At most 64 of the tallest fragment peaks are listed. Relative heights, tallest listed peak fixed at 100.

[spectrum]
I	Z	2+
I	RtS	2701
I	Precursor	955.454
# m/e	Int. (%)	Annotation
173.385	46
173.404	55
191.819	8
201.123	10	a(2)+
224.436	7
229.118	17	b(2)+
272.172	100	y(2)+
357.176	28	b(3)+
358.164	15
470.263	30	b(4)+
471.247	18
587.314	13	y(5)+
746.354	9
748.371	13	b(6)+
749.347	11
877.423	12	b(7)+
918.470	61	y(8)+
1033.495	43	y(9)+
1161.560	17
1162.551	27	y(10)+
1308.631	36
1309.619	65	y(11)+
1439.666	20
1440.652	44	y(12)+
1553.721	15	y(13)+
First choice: DLQLMFQ(deam)DPYASLDPR
Assignment confidence: strong
Alternatives: DLQ(deam)LMFQDPYASLDPR (very weak)
Too few site-determining ions to place the modification firmly.
Chemical formula: C85H128N20O28S
From protein: Glutathione import ATP-binding protein GsiA (gsiA2, A0A0D8FYC1)

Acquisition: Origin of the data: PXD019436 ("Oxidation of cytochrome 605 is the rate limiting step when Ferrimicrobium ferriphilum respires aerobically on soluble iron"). Organism(s): Ferrimicrobium acidiphilum DSM 19497. The sample: run type: fraction series; strain: DSM 19497; material: cells; fraction: basic reverse phase fraction 10. Enzyme: trypsin. Spectra were recorded on Orbitrap Fusion using HCD fragmentation.